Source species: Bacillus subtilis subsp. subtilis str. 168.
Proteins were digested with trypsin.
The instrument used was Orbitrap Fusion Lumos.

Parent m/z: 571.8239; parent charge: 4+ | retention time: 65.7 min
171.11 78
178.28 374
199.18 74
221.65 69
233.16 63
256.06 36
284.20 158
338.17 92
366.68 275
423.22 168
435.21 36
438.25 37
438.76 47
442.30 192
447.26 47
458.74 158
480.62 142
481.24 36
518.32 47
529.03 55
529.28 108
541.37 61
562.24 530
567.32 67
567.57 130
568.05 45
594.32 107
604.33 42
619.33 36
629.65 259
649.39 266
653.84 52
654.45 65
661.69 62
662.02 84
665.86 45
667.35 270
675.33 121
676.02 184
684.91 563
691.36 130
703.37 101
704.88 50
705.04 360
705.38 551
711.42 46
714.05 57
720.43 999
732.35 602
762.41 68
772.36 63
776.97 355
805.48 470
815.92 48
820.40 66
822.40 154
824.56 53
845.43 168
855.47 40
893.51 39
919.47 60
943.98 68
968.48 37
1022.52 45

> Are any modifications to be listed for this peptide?
Negative.

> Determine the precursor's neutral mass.
2283.266 Da. Working: subtract the proton mass 1.00728 from the m/z, then multiply by 4.

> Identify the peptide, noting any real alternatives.
HYFNIGIAADTEKGLLVPVVK - 99%

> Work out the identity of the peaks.
720.43 = y14^2+ | 732.35 = b6 | 684.91 = y13^2+ | 562.24 = b4 | 805.48 = y16^2+ | 776.97 = y15^2+ | 366.68 = b6^2+ | 649.39 = y12^2+ | 442.30 = y4 | 845.43 = b7 | 423.22 = b7^2+ | 284.20 = IGI internal | 458.74 = b8^2+ | 480.62 = y14^3+ | 567.57 = precursor-NH3^4+ | 675.33 = b5 | 338.17 = b5^2+ | 171.11 = IG internal | 221.65 = y4^2+ | 567.32 = precursor-H2O^4+ | 654.45 = y6 | 541.37 = y5 | 824.56 = y8 | 815.92 = b15^2+ | 518.32 = y15^3+ | 711.42 = y14-H2O^2+

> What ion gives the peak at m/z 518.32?
The signal at m/z 518.32 is annotated y15^3+: the last 15 residues (IAADTEKGLLVPVVK), charge 3+.

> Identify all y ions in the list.
y4, y5, y6, y8, y12, y13, y14, y15 and y16.